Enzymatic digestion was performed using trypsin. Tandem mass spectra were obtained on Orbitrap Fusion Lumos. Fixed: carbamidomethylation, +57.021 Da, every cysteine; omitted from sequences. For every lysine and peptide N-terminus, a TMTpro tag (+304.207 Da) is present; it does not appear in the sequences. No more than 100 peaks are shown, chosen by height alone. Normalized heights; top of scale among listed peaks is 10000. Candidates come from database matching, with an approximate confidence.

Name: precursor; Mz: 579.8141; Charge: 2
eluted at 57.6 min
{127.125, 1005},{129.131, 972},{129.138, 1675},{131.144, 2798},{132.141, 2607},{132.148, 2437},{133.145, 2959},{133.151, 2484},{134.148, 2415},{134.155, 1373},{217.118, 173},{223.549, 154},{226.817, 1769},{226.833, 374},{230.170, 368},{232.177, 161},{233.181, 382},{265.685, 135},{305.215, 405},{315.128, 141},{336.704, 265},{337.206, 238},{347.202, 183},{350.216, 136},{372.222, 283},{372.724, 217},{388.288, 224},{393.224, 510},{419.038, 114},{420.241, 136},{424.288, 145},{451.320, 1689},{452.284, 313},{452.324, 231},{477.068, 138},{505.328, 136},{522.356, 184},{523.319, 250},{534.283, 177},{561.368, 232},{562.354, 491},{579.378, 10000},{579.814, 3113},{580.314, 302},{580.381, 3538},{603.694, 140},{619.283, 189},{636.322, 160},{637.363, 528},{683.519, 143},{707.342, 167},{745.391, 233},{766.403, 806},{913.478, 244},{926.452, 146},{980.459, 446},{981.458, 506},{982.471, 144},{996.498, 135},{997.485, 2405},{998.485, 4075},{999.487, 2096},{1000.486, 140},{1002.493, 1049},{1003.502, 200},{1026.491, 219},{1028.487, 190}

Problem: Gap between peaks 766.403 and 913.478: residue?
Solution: The step is 147.075; phenylalanine (F) has residue mass 147.068 and matches it.

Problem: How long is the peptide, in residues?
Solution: It has 7 residues.

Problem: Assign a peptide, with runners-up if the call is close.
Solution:
  FANEFAR: confident

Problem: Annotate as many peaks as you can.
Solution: tag reporter (127.13) | tag reporter (129.13) | tag reporter (129.14) | tag reporter (131.14) | tag reporter (132.14) | tag reporter (132.15) | tag reporter (133.15) | tag reporter (133.15) | tag reporter (134.15) | tag reporter (134.16) | cleaved tag (305.22) | y3 (393.22) | a1 (424.29) | b1 (452.28) | b2 (523.32) | precursor++ (579.81) | precursor++ isotope (580.31) | y5-NH3 (619.28) | b3 (637.36) | y6 (707.34) | b4 (766.40) | b5 (913.48)

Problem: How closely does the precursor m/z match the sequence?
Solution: Referenced to the computed m/z of 579.8150, the error is -1.5 ppm.